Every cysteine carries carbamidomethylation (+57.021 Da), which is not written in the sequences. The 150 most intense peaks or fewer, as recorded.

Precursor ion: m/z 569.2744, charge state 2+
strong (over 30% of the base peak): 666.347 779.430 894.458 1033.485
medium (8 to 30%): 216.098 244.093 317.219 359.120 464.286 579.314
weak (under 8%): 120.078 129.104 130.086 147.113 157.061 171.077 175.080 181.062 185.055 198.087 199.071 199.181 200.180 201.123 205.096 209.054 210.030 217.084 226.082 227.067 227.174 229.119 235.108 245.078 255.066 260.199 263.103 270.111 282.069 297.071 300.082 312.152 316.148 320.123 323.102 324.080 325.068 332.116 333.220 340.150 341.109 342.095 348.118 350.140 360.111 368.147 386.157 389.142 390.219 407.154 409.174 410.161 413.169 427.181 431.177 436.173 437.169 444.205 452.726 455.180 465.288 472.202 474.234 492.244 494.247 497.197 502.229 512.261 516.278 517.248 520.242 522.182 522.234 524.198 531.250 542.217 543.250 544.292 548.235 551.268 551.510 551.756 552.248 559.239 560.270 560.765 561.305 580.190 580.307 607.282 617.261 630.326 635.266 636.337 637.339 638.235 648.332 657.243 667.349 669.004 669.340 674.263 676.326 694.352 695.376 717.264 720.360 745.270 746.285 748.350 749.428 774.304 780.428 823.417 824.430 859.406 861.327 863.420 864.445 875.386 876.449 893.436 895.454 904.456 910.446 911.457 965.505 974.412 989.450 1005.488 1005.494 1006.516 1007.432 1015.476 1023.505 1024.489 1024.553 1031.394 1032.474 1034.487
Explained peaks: y1 at 147.113, y2 at 260.199, y3 at 317.219, y4 at 464.286, y5 at 579.314, y6 at 666.347, y7 at 779.430, y7(2+) at 390.219, y8 at 894.458, y9 at 1023.505, b2 at 244.093, b3 at 359.120, b4 at 472.202, b5 at 559.239, b6 at 674.263, y1-NH3 at 130.086, y5-H2O at 561.305, y6-H2O at 648.332, y8-H2O at 876.449, y9-H2O at 1005.488, b2-H2O at 226.082, b2-NH3 at 227.067, b3-H2O at 341.109, b3-NH3 at 342.095, b4-NH3 at 455.180, b6-NH3 at 657.243, b8-NH3 at 861.327, b9-NH3 at 974.412, a2 at 216.098, parent-H2O(2+) at 560.270, parent-NH3(2+) at 560.765, int(LS) at 201.123, int(FG) at 205.096, int(ED-CO) at 217.084, int(DL) at 229.119, int(DF-CO) at 235.108, int(ED) at 245.078, int(DF) at 263.103, int(DFG) at 320.123, int(SDFG) at 407.154, int(DLSD) at 431.177, y4 M+1 at 465.288, y6 M+1 at 667.349, y7 M+1 at 780.428, y8 M+1 at 895.454
Best hit: NEDLSDFGLK (confidence 0.99)
Modifications: none
Chemical formula: C49H76N12O19
Monoisotopic mass: 1136.5350 Da
Cleavages seen: 9 of 9
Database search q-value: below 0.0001
Residues the ladder does not order: none

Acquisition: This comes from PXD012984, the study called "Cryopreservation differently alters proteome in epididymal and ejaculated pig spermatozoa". Origin (species): Sus scrofa domesticus. Recorded for this sample: material: spermatozoa. The protein sample was treated with trypsin for digestion. Analysis was carried out on TripleTOF 5600.